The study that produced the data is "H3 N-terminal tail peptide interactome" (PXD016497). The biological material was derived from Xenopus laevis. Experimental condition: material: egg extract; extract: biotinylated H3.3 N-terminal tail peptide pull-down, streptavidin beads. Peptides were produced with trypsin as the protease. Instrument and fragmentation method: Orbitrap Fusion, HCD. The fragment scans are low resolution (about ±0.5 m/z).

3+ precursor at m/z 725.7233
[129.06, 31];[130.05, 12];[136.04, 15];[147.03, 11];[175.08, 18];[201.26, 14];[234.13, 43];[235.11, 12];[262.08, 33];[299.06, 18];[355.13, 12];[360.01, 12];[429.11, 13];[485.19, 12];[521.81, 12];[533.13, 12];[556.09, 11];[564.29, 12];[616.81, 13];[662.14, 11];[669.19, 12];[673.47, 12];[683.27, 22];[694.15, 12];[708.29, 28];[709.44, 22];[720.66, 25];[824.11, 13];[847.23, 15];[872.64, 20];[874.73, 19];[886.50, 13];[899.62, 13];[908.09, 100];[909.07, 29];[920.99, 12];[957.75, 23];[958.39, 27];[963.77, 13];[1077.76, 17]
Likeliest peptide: NFVAAQEALRQHHSLLGQR
Match confidence: fairly high, 90%
Mods: none; Elemental formula: C94H151N33O27; Calculated monoisotopic mass: 2174.1457 Da; Mass error: +1.1 ppm; Cleavages seen: 9 of 18; Neutral mass: 2174.148 Da
Interpreted peaks:
[129.06, 31] none;[130.05, 12] none;[136.04, 15] none;[147.03, 11] none;[175.08, 18] y1;[201.26, 14] none;[234.13, 43] a2;[235.11, 12] none;[262.08, 33] b2;[299.06, 18] none;[355.13, 12] none;[360.01, 12] y3;[429.11, 13] none;[485.19, 12] b5-H2O;[521.81, 12] none;[533.13, 12] none;[556.09, 11] none;[564.29, 12] none;[616.81, 13] y10++;[662.14, 11] none;[669.19, 12] none;[673.47, 12] y6;[683.27, 22] b12++;[694.15, 12] none;[708.29, 28] y12++;[709.44, 22] none;[720.66, 25] none;[824.11, 13] none;[847.23, 15] none;[872.64, 20] y15++;[874.73, 19] none;[886.50, 13] none;[899.62, 13] none;[908.09, 100] y16++;[909.07, 29] none;[920.99, 12] none;[957.75, 23] y17++;[958.39, 27] none;[963.77, 13] none;[1077.76, 17] none